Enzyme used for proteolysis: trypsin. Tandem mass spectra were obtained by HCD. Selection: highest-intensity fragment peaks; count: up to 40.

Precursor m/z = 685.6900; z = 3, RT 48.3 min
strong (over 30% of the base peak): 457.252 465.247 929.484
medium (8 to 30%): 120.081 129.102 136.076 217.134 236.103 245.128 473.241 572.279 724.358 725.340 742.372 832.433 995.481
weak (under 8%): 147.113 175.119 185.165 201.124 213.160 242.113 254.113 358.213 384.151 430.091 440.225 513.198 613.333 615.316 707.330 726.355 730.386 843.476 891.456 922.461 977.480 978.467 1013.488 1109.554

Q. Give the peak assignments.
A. [(175.119, "y1+ +R"), (457.252, "y4+ +PNA"), (572.279, "y5+ +D"), (832.433, "y7+ +FL"), (929.484, "y8+ +P"), (465.247, "y8++"), (213.160, "b2+ +LV"), (613.333, "b6+"), (742.372, "b7+ +E"), (1013.488, "b10+ +PSS"), (440.225, "y4-NH3+"), (724.358, "b7-H2O+"), (725.340, "b7-NH3+"), (995.481, "b10-H2O+"), (1109.554, "b11-NH3+"), (185.165, "a2+"), (201.124, "int SL"), (217.134, "int PF-CO"), (245.128, "int PF"), (358.213, "int LPF"), (473.241, "int PFLD"), (120.081, "immonium F")]

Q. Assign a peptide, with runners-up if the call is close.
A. LVQNGTEPSSLPFLDPNAR
How sure: very high

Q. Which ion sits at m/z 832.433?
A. That peak, m/z 832.433, is y7+: the last 7 residues (FLDPNAR), charge 1+.

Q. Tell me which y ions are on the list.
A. y1, y4, y5, y7 and y8.